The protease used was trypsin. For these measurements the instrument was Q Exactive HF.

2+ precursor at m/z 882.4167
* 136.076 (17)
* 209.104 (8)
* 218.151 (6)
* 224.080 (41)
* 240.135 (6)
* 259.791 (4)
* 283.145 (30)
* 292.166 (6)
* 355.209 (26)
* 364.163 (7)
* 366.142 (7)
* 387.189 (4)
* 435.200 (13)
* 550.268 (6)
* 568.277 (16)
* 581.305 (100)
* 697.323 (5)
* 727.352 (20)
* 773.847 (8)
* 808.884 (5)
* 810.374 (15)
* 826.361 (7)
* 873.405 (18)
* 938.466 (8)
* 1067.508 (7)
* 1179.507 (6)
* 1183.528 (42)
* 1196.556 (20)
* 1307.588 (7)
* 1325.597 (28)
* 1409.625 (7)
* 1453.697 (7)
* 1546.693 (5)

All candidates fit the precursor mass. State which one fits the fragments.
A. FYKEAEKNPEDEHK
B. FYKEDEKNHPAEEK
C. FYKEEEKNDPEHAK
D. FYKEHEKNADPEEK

FYKEEEKNDPEHAK, candidate C. Matched b and y ions per candidate: 6 for A, 6 for B, 18 for C and 6 for D.

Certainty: near certain, 99%
Labelled peaks: y5 = 581.305; b9 = 1183.528; a2 = 283.145; y11 = 1325.597; y3 = 355.209; y10 = 1196.556; y12²⁺ = 727.352; prec-H2O²⁺ = 873.405; imm. Y = 136.076; b4 = 568.277; y7 = 810.374; internal PEHA = 435.200; y8 = 938.466; b12²⁺ = 773.847; internal HA = 209.104; y9 = 1067.508; y11-H2O = 1307.588; y12 = 1453.697; b11 = 1409.625; internal PEH = 364.163; b6 = 826.361; b4-H2O = 550.268; y2 = 218.151; internal YK = 292.166; b5 = 697.323; y13²⁺ = 808.884; b12 = 1546.693; internal KEE = 387.189